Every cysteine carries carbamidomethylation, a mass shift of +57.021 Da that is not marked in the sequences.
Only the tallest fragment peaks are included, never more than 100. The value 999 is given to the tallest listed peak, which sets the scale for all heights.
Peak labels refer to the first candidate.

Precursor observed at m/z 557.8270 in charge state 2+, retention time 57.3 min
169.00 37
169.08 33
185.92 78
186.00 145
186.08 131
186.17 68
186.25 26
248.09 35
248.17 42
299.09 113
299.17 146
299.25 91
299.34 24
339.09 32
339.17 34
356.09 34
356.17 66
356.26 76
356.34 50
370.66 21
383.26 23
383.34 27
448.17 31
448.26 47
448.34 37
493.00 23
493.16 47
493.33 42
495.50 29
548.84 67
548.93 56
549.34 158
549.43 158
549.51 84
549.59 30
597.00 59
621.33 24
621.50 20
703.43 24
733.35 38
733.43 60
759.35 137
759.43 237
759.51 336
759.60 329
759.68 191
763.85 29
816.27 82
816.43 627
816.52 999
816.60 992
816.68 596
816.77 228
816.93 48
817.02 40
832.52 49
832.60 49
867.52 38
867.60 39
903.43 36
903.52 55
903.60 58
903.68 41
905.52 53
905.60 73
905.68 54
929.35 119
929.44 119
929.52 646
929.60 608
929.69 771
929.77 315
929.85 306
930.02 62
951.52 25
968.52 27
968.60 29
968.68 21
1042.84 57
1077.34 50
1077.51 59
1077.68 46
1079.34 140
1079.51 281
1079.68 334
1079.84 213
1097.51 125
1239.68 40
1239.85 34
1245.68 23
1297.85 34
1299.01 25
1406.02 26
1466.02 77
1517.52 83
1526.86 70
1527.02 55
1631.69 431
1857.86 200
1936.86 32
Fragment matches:
  816.52 y8
  929.69 y9
  759.51 y7
  299.17 b3
  186.00 b2
  356.26 b4
  548.84 prec-H2O²⁺
  448.26 y4
  248.17 y2
  867.60 b9
  169.00 b2-NH3
  339.17 b4-NH3
  968.60 b10
  951.52 b10-NH3
Possible peptides: {"GQIGPITSITK": "99%"}
Intensity explained: 21% | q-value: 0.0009 | Protein: Large ribosomal subunit protein uL24 (rplX, Q6MSN6) | Position in protein: 21-31 | Order taken from the database: G1-Q2, P5-T7, S8-I9

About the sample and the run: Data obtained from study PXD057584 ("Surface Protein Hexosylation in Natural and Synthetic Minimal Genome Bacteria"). Organisms in this study: Mycoplasmoides genitalium G37 and Mycoplasma mycoides subsp. capri str. GM12. Conditions of this sample: strain: JCVI-Syn3A; material: membrane-enriched cell fraction; genotype: synthetic minimal genome; medium: SP4 medium with 3 mg/mL maltose; time: stationary phase; extract: trypsin/Lys-C digest, C18 cleanup. Digestion was done with trypsin. The measurements were made on LTQ Orbitrap Velos Pro. Fragment masses are of low resolution, good to about 0.5 m/z.